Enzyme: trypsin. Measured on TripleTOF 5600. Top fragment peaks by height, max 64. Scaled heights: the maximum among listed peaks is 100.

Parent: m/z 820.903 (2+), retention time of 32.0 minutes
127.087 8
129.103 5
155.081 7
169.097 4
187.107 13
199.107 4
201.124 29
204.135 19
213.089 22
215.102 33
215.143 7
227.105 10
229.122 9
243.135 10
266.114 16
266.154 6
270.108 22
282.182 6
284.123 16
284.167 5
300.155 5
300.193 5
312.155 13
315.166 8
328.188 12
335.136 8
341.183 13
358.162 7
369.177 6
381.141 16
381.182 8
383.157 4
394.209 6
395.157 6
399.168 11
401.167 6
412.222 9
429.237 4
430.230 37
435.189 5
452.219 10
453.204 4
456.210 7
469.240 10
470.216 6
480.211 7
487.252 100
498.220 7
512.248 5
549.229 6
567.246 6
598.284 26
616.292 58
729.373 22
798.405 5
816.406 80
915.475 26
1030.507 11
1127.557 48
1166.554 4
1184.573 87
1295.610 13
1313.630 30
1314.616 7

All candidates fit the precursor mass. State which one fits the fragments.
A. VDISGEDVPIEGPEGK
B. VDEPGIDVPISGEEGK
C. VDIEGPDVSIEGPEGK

Candidate C. Matched b and y ions: 8 for A, 6 for B and 13 for C.

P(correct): 99%
Assigned peaks: 127.09 (internal GP-CO), 129.10 (y1-H2O), 155.08 (internal GP), 187.11 (a2), 199.11 (internal PE-CO), 201.12 (internal SI), 204.14 (y2), 213.09 (internal PD), 215.10 (b2), 227.11 (internal PE), 243.14 (internal IE), 266.11 (internal EGP-H2O), 270.11 (internal GPD), 284.12 (internal EGP), 300.16 (internal IEG), 300.19 (a3), 312.16 (internal PDV), 315.17 (y3-H2O), 328.19 (b3), 358.16 (internal DIE), 369.18 (internal GPDV), 412.22 (y4-H2O), 429.24 (internal VSIE), 430.23 (y4), 469.24 (y5-H2O), 470.22 (y5-NH3), 487.25 (y5), 598.28 (y6-H2O), 616.29 (y6), 729.37 (y7), 798.41 (y8-H2O), 816.41 (y8), 915.48 (y9), 1030.51 (y10), 1127.56 (y11), 1166.55 (y12-H2O), 1184.57 (y12), 1295.61 (y13-H2O), 1313.63 (y13)